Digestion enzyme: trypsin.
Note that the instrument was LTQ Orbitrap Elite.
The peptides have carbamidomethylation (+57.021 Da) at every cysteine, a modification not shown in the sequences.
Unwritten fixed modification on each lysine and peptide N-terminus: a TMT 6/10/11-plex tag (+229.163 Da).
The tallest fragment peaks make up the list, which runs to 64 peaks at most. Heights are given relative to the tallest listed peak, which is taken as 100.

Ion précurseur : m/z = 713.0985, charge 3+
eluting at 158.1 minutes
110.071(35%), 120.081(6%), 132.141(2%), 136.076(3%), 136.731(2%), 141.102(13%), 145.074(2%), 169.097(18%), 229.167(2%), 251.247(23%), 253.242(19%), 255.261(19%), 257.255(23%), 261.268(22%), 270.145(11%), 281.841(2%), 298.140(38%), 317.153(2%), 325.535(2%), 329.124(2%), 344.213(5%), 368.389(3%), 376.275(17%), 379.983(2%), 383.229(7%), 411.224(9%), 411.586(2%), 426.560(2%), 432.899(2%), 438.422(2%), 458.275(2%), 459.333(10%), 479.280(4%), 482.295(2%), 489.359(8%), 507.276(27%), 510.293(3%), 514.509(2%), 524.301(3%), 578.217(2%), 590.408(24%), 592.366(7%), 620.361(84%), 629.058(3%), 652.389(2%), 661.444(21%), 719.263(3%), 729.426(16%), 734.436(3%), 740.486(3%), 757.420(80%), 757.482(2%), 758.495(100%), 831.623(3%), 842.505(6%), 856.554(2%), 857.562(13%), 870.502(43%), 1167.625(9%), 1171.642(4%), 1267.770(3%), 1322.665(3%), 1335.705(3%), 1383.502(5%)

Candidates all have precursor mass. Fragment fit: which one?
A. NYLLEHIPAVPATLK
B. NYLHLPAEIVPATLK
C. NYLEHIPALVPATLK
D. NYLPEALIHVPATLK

Answer: B
b and y ions matched: 9 for A, 13 for B, 10 for C and 9 for D.

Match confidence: near certain
Annotated peaks:
  110.071 immonium H
  136.076 immonium Y
  141.102 internal PA-CO
  169.097 internal PA
  270.145 internal PAT
  298.140 internal PAE
  344.213 b1
  376.275 y1
  383.229 internal PATL
  411.224 internal LPAE
  479.280 a2
  489.359 y2
  507.276 b2
  510.293 internal PAEIV
  590.408 y3
  592.366 a3
  620.361 b3
  661.444 y4
  729.426 a4
  740.486 y5-H2O
  757.420 b4
  758.495 y5
  842.505 a5
  857.562 y6
  870.502 b5
  1167.625 b8
  1267.770 y10